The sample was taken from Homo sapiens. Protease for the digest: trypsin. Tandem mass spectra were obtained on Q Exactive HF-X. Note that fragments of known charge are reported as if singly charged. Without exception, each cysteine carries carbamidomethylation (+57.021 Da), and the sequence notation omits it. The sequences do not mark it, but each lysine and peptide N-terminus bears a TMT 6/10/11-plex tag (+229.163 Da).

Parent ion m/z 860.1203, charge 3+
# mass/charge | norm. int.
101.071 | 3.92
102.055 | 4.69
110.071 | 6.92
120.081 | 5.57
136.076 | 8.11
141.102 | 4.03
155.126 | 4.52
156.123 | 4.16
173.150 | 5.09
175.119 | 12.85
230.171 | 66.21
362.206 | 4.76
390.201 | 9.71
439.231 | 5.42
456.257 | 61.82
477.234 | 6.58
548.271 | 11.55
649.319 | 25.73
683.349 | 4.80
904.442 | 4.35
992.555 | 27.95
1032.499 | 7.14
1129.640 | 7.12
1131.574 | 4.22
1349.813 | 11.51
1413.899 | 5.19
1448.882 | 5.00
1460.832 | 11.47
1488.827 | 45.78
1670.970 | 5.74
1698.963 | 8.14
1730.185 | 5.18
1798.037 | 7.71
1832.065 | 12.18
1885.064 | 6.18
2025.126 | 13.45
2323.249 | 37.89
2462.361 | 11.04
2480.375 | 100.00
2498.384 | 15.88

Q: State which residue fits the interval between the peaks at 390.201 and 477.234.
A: It works out to 87.033, which fits serine (S) (residue mass 87.032).

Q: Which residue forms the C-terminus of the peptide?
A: Arginine [R].

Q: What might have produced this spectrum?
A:
  CSATPSAQVKPIVSAS(ph)PPSR: 0.90
  CSATPSAQVKPIVS(ph)ASPPSR: 0.05
Too few site-determining ions to place the modification firmly.

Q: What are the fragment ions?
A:
175.12  y1
456.26  y4
390.20  b1
477.23  b2
548.27  b3
649.32  b4
904.44  b7
1032.50  b8
1131.57  b9
1488.83  b10
1698.96  b12
1798.04  b13
1885.06  b14
439.23  y4-NH3
683.35  y7-H3PO4
992.56  y10-H3PO4
1349.81  y11-H3PO4
1448.88  y12-H3PO4
1832.07  y16-H3PO4
2025.13  b16-H3PO4
362.21  a1
1460.83  a10
1670.97  a12
101.07  immonium Q
230.17  whole tag

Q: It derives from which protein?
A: RNA-binding protein 33 (RBM33, Q96EV2), residues 726 to 745.

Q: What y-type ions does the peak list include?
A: y1 and y4.